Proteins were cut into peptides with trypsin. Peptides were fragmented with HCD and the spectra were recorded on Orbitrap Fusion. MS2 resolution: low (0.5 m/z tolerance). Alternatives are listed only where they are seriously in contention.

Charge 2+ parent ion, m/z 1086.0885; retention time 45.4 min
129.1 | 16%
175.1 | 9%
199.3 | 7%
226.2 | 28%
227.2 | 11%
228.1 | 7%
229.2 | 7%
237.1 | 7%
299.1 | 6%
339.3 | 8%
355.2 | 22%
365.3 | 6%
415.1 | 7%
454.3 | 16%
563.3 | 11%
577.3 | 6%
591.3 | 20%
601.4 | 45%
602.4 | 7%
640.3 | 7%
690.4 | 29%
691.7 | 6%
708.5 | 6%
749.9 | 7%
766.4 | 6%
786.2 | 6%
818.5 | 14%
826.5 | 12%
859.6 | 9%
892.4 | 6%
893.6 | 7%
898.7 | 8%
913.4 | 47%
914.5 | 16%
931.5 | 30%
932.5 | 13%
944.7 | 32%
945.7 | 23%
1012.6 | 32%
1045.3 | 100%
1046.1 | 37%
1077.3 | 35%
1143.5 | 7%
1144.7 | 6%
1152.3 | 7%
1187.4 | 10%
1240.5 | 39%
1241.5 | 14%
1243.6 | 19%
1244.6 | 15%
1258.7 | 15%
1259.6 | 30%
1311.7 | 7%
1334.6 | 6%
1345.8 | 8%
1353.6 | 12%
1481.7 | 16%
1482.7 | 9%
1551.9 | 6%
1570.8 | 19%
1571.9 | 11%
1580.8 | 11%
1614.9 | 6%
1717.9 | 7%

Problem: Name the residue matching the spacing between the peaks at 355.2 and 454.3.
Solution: The residue mass of valine (V) is 99.1, which matches the gap of 99.1.

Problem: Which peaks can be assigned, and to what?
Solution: y5 (601.4), y7 (826.5), y8 (913.4), y10 (1143.5), y11 (1240.5), y12 (1353.6), y13 (1481.7), y14 (1580.8), y15 (1717.9), y15(2+) (859.6), b2 (227.2), b3 (355.2), b4 (454.3), b5 (591.3), b6 (690.4), b7 (818.5), b8 (931.5), b11 (1258.7), b12 (1345.8), b14 (1570.8), b16(2+) (898.7), b18(2+) (1012.6), a2 (199.3), a5 (563.3), parent-H2O(2+) (1077.3), y5 M+1 (602.4), b8 M+1 (932.5), y10 M+1 (1144.7), y11 M+1 (1241.5), y13 M+1 (1482.7), b14 M+1 (1571.9)

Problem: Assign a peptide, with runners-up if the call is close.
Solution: IIQVHVKIPDDSPQPKLDE
Reliability: 99%

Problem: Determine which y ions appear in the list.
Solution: y5, y7, y8, y10, y11, y12, y13, y14 and y15.